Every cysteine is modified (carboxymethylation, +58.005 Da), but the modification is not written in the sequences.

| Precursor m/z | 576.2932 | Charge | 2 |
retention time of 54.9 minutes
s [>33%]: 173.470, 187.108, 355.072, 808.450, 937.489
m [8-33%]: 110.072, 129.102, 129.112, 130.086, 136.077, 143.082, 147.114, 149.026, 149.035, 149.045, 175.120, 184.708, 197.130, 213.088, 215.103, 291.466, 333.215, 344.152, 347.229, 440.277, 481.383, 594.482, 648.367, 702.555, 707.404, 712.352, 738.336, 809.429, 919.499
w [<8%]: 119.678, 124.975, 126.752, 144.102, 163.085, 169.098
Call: DVETTSSVSVK (0.99)
Formula: C47H82N12O21
Precursor error: +0.1 ppm
Explained intensity: 40%
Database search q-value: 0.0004
Protein: BRCA1-A complex subunit RAP80 (UIMC1, Q96RL1)
Protein's organism: Homo sapiens
Neutral mass: 1150.572 Da
Annotated peaks:
147.114: y1
333.215: y3
707.404: y7
808.450: y8
937.489: y9
215.103: b2
344.152: b3
129.102: y1-H2O
130.086: y1-NH3
187.108: a2

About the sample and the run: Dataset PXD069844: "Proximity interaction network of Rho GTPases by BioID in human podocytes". This one is from Homo sapiens. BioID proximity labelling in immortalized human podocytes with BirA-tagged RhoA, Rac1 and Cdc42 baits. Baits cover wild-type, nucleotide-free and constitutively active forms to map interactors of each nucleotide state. Conditions of this sample: material: immortalized podocytes, streptavidin pulldown; treatment: BioID bait Rac1; genotype: wild type. The enzyme used for digestion was trypsin. Acquisition was done on Orbitrap Fusion.